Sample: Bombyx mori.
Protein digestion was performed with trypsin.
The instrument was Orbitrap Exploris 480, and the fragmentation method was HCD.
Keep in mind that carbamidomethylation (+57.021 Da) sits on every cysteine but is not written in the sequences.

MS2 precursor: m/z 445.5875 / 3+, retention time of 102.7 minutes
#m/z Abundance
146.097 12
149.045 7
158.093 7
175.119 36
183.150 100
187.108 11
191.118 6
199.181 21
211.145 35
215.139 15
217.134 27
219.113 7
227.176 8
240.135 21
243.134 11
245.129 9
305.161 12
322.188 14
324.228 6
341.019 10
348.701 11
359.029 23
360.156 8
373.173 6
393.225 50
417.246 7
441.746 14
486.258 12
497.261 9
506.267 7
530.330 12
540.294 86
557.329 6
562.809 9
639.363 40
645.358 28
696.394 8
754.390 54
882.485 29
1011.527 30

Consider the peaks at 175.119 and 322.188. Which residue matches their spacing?
The separation is 147.069, consistent with phenylalanine (F) at residue mass 147.068.

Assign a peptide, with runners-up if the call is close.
{"PIIEKDVFAFR": "very strong"}

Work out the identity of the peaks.
175.119 y1 +R | 322.188 y2 +F | 393.225 y3 +A | 540.294 y4 +F | 639.363 y5 +V | 754.390 y6 +D | 882.485 y7 +K | 441.746 y7²⁺ | 1011.527 y8 +E | 506.267 y8²⁺ | 562.809 y9²⁺ +I | 211.145 b2 +PI | 324.228 b3 +I | 696.394 b6 +EKD | 348.701 b6²⁺ | 158.093 y1-NH3 | 305.161 y2-NH3 | 497.261 y8-H2O²⁺ | 183.150 a2 | 191.118 int FA-CO | 199.181 int II-CO | 215.139 int IE-CO | 219.113 int FA | 227.176 int II | 243.134 int IE | 373.173 int EKD | 486.258 int IEKD